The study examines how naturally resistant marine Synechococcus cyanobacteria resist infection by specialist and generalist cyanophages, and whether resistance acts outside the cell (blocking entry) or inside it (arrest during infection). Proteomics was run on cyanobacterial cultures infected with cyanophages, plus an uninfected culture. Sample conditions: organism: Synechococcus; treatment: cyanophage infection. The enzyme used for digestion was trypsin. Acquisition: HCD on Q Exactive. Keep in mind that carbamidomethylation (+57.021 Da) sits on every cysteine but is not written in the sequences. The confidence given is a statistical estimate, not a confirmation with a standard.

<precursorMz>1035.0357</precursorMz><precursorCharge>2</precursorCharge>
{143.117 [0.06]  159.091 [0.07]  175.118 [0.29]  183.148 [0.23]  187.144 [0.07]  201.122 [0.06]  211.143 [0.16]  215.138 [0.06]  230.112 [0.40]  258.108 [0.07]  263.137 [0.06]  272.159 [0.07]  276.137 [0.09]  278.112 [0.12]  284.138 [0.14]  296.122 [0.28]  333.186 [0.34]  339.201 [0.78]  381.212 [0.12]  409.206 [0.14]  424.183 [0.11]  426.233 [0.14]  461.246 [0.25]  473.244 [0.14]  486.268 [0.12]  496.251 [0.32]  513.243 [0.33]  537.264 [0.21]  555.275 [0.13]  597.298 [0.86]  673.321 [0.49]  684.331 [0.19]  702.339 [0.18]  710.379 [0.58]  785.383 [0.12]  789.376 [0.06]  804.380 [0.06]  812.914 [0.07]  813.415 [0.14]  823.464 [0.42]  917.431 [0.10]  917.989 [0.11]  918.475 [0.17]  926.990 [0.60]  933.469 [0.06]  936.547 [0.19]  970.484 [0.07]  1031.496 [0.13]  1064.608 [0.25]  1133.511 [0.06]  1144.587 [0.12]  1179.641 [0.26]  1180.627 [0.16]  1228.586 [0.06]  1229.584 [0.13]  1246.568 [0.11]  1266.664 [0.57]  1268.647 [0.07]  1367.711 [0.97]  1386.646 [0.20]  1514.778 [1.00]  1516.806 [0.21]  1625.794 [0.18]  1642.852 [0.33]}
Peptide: ESPLQFTSDQLLLTYGTR - probable
Modifications: none; Formula: C92H145N23O31; Theoretical neutral mass: 2068.0477 Da; Backbone bonds with an ion: 13 of 17; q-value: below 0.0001
Labelled peaks: y1+ = 175.118, y3+ = 333.186, y4+ = 496.251, y5+ = 597.298, y6+ = 710.379, y7+ = 823.464, y8+ = 936.547, y9+ = 1064.608, y10+ = 1179.641, y11+ = 1266.664, y12+ = 1367.711, y13+ = 1514.778, y16++ = 926.990, b5+ = 555.275, b6+ = 702.339, b10+ = 1133.511, y14-H2O++ = 812.914, y14-NH3++ = 813.415, y16-H2O++ = 917.989, y16-NH3++ = 918.475, b3-H2O+ = 296.122, b4-H2O+ = 409.206, b5-H2O+ = 537.264, b6-H2O+ = 684.331, b7-H2O+ = 785.383, b11-H2O+ = 1228.586, int PL-CO = 183.148, int LT-CO = 187.144, int PL = 211.143, int LT = 215.138, int PLQ = 339.201, int SPLQ = 426.233, int PLQF = 486.268